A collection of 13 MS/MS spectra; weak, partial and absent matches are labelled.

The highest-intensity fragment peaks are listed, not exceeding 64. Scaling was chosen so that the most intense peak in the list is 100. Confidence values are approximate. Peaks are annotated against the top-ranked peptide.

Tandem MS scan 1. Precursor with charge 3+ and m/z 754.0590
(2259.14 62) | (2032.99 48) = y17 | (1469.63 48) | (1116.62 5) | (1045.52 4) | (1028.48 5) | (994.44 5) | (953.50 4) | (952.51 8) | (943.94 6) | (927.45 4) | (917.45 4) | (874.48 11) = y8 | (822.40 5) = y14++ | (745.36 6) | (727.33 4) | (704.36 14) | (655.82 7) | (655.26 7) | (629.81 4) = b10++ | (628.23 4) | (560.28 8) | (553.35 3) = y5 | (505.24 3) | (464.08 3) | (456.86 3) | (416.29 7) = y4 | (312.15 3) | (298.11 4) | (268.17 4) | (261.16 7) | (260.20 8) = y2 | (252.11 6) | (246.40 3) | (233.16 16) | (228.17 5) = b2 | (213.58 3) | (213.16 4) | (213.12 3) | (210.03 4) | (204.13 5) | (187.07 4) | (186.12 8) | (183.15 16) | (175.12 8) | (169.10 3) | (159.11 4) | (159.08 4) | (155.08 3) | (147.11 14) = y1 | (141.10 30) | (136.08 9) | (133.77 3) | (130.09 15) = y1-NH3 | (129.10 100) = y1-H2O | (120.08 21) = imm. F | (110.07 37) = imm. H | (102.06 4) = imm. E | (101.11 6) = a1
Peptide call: KVFEIDFAH[+57.0215]NQPSHHGVIK
Confidence: 35%

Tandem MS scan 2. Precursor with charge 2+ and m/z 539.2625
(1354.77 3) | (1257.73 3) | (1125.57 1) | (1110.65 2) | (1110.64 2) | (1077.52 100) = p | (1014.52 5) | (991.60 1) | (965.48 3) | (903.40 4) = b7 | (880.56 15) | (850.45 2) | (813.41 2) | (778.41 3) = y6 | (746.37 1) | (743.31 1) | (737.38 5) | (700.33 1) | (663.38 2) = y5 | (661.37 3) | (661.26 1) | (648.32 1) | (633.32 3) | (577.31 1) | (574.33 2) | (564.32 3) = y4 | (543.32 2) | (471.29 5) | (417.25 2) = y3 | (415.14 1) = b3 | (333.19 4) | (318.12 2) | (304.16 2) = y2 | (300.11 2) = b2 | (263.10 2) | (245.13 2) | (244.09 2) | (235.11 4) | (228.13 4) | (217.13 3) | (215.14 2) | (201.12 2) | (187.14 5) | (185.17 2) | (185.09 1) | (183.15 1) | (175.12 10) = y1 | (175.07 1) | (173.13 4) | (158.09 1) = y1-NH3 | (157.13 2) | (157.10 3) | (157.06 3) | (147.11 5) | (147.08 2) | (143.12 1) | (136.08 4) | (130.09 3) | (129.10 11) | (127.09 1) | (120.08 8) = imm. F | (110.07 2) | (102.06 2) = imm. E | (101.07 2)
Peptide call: C[+39.9949]RDVFIER
Confidence: 40%

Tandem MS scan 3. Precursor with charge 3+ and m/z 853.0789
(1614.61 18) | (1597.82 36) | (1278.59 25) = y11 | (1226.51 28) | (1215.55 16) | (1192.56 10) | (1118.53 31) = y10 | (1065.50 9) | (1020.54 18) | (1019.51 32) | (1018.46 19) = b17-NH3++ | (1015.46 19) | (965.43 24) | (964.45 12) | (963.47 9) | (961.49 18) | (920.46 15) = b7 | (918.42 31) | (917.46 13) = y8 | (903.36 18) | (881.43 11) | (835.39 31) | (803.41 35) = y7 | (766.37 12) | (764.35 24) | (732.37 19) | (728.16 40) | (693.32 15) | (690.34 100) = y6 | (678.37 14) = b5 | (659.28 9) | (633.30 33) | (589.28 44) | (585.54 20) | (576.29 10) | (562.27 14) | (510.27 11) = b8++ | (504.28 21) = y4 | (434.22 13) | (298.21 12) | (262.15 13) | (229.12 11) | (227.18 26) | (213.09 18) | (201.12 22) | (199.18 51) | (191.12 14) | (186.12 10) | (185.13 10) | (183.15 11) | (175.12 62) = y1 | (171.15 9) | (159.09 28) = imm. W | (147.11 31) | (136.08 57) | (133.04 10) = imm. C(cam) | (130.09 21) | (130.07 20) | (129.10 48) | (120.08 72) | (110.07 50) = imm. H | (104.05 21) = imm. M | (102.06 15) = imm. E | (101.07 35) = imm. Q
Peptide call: WLQHIQNVMQC[+57.0215]SNNIADSLER at M+1
Confidence: 95%
Chemical formula: C107H170N34O35S2

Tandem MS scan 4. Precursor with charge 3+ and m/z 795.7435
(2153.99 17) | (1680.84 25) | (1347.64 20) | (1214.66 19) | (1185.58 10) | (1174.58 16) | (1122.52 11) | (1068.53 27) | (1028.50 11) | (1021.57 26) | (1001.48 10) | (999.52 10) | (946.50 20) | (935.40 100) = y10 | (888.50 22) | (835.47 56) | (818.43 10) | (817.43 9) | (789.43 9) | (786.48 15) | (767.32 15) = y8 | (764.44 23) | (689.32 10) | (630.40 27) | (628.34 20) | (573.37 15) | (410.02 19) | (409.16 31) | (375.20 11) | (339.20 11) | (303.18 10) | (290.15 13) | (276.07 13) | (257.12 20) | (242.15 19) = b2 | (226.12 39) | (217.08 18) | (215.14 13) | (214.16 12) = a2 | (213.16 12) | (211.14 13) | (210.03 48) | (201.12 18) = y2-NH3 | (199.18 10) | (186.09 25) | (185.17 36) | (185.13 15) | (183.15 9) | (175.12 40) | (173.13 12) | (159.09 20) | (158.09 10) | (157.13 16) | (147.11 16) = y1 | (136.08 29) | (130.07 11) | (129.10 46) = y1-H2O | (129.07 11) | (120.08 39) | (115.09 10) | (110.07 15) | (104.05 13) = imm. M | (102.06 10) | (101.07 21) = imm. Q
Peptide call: LQC[+57.0215]PQTLPLIATIPAGSGC[+57.0215]GMAK at M+1
Confidence: 55%

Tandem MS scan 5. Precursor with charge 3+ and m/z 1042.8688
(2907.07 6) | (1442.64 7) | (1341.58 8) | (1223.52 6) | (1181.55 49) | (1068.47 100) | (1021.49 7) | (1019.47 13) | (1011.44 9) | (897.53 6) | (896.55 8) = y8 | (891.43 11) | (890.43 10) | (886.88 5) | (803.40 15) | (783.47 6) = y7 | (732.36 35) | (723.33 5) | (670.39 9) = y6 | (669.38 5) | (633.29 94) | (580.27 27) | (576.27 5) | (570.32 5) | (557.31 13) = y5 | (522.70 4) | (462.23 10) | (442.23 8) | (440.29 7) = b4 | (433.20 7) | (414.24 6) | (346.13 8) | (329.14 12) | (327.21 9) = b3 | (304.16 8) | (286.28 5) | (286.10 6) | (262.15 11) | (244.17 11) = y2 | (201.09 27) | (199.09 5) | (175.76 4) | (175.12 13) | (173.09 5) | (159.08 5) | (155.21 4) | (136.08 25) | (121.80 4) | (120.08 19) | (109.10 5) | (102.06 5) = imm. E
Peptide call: VLNLVN[+0.9840]NLLSGDC[+57.0215]MSEIDELILLNQAPK
Confidence: 45%
Other possibilities: VLNLVNN[+0.9840]LLSGDC[+57.0215]MSEIDELILLNQAPK (40%)

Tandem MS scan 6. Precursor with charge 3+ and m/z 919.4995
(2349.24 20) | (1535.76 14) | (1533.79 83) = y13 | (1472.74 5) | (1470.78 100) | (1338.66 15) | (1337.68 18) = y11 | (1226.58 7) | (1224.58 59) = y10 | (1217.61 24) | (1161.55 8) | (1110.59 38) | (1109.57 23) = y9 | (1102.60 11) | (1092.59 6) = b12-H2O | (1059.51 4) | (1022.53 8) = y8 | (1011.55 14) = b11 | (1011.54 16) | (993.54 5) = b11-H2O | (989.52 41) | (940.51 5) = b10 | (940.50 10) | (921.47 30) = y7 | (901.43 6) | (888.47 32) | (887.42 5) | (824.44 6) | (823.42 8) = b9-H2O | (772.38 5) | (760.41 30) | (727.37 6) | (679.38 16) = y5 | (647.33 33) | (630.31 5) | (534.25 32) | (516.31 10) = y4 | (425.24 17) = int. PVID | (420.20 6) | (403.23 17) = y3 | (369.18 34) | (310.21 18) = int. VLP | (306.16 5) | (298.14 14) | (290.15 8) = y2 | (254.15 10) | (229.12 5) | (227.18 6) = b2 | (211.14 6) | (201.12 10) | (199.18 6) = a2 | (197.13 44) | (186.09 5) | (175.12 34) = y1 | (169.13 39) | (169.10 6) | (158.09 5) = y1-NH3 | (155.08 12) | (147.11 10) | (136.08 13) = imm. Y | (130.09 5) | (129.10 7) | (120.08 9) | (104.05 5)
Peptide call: ILGQLDGGSVAVLPVIDSTNQYLLDR
Confidence: 99%
Chemical formula: C122H202N32O40
Precursor error: +0.4 ppm
Termini: one end was not made by the enzyme

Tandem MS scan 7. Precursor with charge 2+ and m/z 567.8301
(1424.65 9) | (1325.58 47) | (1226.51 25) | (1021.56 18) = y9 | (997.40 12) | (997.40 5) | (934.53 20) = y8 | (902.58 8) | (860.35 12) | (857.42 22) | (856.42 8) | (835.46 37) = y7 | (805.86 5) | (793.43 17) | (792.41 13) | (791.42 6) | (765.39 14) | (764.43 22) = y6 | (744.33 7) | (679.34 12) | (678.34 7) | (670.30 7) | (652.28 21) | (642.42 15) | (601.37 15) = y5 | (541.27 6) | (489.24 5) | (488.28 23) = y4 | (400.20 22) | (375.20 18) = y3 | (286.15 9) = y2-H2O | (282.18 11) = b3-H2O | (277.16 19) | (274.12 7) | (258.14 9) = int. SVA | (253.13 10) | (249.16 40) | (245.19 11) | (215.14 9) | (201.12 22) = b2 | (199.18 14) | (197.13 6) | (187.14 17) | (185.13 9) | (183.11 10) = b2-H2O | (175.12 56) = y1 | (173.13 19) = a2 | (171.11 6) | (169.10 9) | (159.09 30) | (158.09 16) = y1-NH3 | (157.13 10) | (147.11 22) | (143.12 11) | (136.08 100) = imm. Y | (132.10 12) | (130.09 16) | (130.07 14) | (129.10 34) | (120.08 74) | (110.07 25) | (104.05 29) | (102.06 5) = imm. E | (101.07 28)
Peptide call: ISVAYLLAER
Confidence: 99%
Chemical formula: C52H87N13O15
Precursor error: +1.0 ppm
Termini: one end was not made by the enzyme

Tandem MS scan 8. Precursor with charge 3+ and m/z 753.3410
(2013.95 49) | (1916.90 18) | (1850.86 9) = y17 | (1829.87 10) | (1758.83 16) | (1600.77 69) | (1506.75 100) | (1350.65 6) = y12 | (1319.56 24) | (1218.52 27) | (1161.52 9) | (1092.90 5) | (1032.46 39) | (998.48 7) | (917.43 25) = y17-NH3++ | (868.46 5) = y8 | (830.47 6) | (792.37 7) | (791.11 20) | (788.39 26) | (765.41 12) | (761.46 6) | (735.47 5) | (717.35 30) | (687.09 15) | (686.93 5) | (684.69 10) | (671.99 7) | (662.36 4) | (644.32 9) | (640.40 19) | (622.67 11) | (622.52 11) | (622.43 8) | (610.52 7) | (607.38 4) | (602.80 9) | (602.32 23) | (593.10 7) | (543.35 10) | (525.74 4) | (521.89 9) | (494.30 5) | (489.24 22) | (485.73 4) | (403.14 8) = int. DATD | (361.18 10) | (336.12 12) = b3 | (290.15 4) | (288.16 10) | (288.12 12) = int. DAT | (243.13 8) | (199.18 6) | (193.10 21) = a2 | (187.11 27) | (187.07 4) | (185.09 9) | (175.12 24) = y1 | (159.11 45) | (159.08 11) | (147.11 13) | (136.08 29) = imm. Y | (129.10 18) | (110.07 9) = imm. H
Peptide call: GYDATDQGVSEHESPLHASTR at M+1
Confidence: 55%

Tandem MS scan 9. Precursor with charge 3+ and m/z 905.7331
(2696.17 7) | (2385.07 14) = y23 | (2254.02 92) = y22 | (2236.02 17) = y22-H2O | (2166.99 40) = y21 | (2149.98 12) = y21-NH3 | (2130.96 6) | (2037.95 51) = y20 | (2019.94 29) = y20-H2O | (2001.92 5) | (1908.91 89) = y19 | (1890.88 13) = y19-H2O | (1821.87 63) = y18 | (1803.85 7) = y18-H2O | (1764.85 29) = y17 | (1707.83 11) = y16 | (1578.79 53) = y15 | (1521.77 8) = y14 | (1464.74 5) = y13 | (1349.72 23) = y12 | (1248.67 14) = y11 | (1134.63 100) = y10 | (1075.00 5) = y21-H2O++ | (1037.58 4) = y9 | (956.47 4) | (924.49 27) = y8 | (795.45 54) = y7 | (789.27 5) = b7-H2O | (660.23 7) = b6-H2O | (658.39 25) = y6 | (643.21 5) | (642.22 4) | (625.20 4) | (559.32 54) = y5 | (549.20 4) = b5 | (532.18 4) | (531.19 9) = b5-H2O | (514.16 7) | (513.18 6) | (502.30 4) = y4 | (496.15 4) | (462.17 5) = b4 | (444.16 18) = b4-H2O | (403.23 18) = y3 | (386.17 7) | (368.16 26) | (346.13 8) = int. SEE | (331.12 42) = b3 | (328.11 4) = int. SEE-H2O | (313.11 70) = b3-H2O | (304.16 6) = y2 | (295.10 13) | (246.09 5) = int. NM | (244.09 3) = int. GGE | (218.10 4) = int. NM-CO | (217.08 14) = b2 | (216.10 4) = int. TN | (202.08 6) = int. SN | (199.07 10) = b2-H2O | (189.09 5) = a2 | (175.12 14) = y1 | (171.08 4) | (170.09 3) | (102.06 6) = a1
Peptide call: Q[+0.9840]SNMSEESGGEGGDTNPLEHVGVVER
Confidence: 90%
Other possibilities: QSN[+0.9840]MSEESGGEGGDTNPLEHVGVVER (10%)
The site of the modification is ambiguous.
Chemical formula: C108H171N33O47S
Precursor error: +1.8 ppm

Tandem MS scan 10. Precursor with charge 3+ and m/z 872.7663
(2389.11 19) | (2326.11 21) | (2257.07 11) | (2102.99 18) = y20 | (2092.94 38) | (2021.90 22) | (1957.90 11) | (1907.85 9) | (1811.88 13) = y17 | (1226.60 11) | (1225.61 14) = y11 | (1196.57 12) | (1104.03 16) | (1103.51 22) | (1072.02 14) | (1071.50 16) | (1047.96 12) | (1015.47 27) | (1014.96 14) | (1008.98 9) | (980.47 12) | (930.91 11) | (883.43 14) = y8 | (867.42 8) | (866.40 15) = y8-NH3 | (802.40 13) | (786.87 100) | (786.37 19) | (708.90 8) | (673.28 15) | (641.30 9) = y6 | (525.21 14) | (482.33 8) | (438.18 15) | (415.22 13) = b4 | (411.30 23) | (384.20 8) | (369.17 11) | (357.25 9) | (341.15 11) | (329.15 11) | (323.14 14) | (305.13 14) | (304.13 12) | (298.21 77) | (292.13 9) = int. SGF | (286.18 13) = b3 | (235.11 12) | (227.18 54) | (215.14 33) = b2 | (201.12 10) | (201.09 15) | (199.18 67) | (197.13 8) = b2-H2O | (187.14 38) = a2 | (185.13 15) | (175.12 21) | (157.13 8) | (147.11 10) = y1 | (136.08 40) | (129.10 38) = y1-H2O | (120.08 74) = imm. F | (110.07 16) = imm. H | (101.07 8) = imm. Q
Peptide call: TLAEVSGFN[+0.9840]GTDVVTQLEIDHNAGK
Confidence: 85%
Chemical formula: C112H178N30O42
Precursor error: +2.1 ppm

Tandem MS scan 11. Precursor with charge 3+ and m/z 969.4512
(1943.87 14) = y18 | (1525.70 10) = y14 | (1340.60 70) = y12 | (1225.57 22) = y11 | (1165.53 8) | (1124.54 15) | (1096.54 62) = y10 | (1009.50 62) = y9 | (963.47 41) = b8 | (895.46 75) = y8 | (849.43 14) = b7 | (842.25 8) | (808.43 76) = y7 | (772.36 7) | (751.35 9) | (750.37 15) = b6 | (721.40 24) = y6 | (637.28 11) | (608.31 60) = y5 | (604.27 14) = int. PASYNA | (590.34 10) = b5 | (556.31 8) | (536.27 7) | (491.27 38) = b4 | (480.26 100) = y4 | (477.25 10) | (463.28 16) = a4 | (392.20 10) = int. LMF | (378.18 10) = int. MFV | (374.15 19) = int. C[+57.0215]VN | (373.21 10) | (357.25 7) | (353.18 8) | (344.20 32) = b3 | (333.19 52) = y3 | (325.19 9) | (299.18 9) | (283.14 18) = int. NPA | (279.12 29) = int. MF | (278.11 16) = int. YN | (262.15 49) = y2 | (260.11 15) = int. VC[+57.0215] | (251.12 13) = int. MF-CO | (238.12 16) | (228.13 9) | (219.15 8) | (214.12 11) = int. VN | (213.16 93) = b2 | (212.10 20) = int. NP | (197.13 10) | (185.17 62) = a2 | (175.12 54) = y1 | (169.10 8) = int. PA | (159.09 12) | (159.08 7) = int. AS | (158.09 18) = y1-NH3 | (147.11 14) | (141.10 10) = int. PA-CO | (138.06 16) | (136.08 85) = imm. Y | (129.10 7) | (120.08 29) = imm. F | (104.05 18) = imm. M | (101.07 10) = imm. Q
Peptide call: VLMFVC[+57.0215]VNPASYNAS[+27.9949]ESNSSLQFASR
Confidence: 90%
Chemical formula: C125H192N34O42S2
Precursor error: -2.0 ppm

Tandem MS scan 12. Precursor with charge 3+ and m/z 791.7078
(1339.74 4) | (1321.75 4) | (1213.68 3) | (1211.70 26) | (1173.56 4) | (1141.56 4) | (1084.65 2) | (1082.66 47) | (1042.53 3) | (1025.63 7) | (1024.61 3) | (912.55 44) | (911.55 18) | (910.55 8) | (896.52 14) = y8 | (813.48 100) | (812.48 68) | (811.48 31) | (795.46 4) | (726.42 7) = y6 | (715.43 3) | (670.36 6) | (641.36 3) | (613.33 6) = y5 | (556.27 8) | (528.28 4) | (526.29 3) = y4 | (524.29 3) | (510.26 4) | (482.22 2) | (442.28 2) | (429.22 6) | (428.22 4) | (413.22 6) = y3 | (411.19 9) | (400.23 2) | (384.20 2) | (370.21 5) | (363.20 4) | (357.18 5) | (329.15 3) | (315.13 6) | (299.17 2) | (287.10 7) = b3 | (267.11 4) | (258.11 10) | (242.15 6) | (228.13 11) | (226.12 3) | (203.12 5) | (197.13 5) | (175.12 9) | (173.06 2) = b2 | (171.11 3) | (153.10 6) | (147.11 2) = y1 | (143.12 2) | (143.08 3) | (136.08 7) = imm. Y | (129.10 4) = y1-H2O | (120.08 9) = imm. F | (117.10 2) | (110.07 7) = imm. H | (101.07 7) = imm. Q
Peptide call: N[+0.9840]GNYEVSHEGNFQGLLSLHEK
Confidence: 85%
Chemical formula: C103H153N29O36
Precursor error: -0.7 ppm

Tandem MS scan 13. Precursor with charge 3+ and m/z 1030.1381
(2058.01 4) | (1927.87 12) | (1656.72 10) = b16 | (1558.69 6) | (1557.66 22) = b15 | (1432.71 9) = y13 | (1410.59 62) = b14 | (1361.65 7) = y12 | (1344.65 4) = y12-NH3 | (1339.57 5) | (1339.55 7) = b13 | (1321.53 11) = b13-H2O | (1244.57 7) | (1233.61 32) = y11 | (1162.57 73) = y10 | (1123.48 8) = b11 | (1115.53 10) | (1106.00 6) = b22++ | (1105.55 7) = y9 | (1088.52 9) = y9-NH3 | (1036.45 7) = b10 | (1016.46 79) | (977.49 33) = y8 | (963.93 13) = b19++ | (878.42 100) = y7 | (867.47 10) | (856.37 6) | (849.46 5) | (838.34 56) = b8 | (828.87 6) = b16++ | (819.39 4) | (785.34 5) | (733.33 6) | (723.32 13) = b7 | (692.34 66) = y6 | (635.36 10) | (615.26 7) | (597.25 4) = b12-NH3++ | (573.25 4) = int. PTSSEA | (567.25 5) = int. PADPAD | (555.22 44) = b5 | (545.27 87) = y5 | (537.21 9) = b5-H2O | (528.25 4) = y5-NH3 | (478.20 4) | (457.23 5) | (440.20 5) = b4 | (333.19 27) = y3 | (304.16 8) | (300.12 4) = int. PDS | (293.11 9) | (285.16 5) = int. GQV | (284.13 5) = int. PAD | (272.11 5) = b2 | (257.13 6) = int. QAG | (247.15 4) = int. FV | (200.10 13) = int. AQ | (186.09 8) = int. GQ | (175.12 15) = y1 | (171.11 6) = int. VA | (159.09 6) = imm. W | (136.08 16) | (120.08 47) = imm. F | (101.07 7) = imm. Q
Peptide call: C[+39.9949]KPADPADPTSSEAFVAQAGQVWFPDSAR
Confidence: 75%

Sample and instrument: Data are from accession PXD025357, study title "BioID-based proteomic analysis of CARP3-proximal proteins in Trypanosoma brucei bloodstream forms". The sample derives from Trypanosoma brucei. Proteolytic enzyme: trypsin. Instrument used: Q Exactive. Fragment m/z values are singly charged equivalents where a charge could be assigned, and as recorded otherwise.